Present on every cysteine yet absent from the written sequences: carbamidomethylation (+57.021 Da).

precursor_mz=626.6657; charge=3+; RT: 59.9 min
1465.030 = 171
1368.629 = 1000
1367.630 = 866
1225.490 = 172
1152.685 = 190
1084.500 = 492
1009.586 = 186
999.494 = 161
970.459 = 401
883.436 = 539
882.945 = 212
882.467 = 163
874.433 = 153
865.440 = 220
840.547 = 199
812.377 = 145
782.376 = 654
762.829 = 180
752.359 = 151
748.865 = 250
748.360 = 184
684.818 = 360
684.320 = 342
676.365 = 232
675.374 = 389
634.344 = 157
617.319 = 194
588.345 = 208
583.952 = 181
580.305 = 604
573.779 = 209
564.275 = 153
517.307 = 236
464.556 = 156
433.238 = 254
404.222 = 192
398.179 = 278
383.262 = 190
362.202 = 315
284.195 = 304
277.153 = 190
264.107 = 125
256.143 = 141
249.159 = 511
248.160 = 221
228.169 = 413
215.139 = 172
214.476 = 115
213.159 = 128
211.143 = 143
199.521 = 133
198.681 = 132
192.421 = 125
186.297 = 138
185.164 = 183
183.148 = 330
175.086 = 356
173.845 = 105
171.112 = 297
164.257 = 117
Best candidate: LGIVKPWNSTW[Oxidation]FANTK
Confidence in the match: 90%
Modifications: oxidation on W11 | Theoretical neutral mass: 1876.9836 Da | Mass error: -4.4 ppm | Matched intensity: 50% | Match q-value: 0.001 | Neutral mass: 1876.975 Da
Annotation:
- y11 isotope, 1368.629
- y11, 1367.630
- y6, 782.376
- y5, 580.305
- y7, 883.436
- y9, 1084.500
- y8, 970.459
- y11++ isotope, 684.818
- y11++, 684.320
- y3, 362.202
- b3, 284.195
- b2, 171.112
- PWN internal, 398.179
- y4, 433.238
- y12++ isotope, 748.865
- y2, 248.160
- y15++, 882.945
- b4, 383.262
- y12++, 748.360
- y15-NH3++, 874.433

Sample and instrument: Enzyme: trypsin. Acquisition details: instrument Orbitrap Fusion Lumos, fragmentation HCD.